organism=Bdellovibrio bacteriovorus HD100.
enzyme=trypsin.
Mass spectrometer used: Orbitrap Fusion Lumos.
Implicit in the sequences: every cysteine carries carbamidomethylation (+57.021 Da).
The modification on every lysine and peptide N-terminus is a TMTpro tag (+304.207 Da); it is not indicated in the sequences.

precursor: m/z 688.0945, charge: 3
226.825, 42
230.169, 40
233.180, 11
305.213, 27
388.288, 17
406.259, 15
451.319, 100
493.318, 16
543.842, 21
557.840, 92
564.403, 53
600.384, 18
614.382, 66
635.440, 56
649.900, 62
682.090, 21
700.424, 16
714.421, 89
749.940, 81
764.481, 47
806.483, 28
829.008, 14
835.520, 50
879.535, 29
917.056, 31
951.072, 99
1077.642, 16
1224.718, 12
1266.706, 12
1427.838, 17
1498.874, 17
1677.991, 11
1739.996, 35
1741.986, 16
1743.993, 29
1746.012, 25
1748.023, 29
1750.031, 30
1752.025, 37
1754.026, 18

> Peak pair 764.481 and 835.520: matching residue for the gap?
For a gap of 71.039, the match is alanine (A), with residue mass 71.037.

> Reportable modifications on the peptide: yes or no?
Nope.

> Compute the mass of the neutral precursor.
2061.262 Da; that is (m/z − 1.00728) times 3.

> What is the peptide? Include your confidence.
TKFELAEALK - 0.99

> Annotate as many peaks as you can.
305.213 [cleaved tag], 406.259 [b(1)], 451.319 [y(1)], 493.318 [b(3)++], 557.840 [b(4)++], 564.403 [y(2)], 614.382 [b(5)++], 635.440 [y(3)], 649.900 [b(6)++], 682.090 [parent-H2O+++], 714.421 [b(7)++], 749.940 [b(8)++], 764.481 [y(4)], 806.483 [b(9)++], 829.008 [y(9)++], 835.520 [y(5)], 1077.642 [y(7)], 1224.718 [y(8)], 1427.838 [b(7)], 1498.874 [b(8)]

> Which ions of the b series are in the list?
b1, b3, b4, b5, b6, b7, b8 and b9.

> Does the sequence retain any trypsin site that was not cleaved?
1 missed, following K2.